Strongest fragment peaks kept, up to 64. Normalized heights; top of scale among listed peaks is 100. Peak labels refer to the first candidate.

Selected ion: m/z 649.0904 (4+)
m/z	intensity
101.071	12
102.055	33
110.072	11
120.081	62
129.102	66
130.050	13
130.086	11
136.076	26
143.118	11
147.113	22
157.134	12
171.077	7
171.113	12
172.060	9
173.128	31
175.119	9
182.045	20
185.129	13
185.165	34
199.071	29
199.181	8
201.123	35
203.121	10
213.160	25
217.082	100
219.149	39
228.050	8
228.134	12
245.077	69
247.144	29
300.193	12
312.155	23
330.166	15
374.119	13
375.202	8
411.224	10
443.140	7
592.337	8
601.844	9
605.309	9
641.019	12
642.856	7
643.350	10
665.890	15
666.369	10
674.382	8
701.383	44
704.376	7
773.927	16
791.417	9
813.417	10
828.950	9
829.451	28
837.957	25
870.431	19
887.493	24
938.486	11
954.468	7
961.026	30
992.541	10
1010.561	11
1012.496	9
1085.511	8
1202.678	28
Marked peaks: imm(Q) (101.071) | imm(E) (102.055) | imm(F) (120.081) | y1-H2O (129.102) | y1-NH3 (130.086) | imm(Y) (136.076) | y1 (147.113) | SL-CO internal (173.128) | LV-CO internal (185.165) | SL internal (201.123) | LV internal (213.160) | a2 (217.082) | VF-CO internal (219.149) | b2-NH3 (228.050) | VQ internal (228.134) | b2 (245.077) | VF internal (247.144) | SLV internal (300.193) | ESL-H2O internal (312.155) | ESL internal (330.166) | b3 (374.119) | FVQ internal (375.202) | b4-H2O (443.140) | y10 2+ (601.844) | y16 3+ (641.019) | y11 2+ (665.890) | y6 (701.383) | y13 2+ (773.927) | y14-H2O 2+ (828.950) | y14-NH3 2+ (829.451) | y14 2+ (837.957) | y15 2+ (887.493) | y16 2+ (961.026) | y8 (992.541) | y17 2+ (1010.561) | y10 (1202.678)
Peptide candidates:
- N[Deamidated]EESLVFVQTDKPIYKPEQTVK (confidence 90%)
PTMs: deamidation on N1 | Molecular formula: C117H185N27O39 | Error: +0.1 ppm | Bonds covered: 12 of 21 | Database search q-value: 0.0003 | Source protein: Alpha-2-macroglobulin (A2M, Q7SIH1) | Location: 124-145 | Precursor neutral mass: 2592.332 Da | Residues the ladder does not order: N1-E2, S4-L5, T10-D11, P13-I14, Y15-K16, P17-V21

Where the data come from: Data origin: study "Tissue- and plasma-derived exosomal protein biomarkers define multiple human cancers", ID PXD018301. Organisms in this study: Homo sapiens and Mus musculus. Conditions of this sample: strain: 4T1 (breast cancer cell line); material: exosomes from cell culture supernatant; extract: sequential ultracentrifugation, tryptic digest. Cleaved with trypsin. Fragmentation was carried out by HCD.